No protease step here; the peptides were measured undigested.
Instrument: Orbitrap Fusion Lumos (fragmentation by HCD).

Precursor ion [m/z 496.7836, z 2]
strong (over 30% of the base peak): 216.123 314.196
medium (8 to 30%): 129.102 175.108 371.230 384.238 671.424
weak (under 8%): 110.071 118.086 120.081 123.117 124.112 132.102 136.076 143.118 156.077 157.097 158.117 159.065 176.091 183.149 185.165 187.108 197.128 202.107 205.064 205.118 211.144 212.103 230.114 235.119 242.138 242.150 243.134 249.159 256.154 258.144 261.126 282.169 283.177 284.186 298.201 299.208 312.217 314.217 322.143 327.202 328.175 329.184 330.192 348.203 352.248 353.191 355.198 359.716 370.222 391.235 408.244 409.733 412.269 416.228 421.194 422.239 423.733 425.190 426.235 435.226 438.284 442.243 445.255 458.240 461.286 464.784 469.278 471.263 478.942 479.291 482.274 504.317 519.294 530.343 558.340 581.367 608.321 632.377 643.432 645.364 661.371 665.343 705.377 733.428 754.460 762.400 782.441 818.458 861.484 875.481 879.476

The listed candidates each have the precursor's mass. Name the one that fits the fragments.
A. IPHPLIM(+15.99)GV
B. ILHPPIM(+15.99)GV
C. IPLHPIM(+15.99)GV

A, IPHPLIM(+15.99)GV. A count of matched b and y ions gives 14 for A, 11 for B and 12 for C.

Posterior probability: 99%
Peak assignments:
immonium H	110.071
y1+	118.086
y2-H2O+	157.097
y2+	175.108
a2+	183.149
b2+	211.144
y3-CH4SO+	258.144
y3+	322.143
b3-H2O+	330.192
b3+	348.203
y4-CH4SO+	371.230
b7++	409.733
y4+	435.226
b4+	445.255
precursor-CH4SO++	464.784
a5+	530.343
b5+	558.340
y6-CH4SO+	581.367
a6+	643.432
y6+	645.364
b6+	671.424
b7-CH4SO+	754.460
b7+	818.458
b8+	875.481
y8+	879.476
Another precursor seems to contribute: LPPPVQTQI [z=2] - y1+ 132.102, b5+ 504.317, b6+ 632.377, b7+ 733.428, y7+ 782.441, b8+ 861.484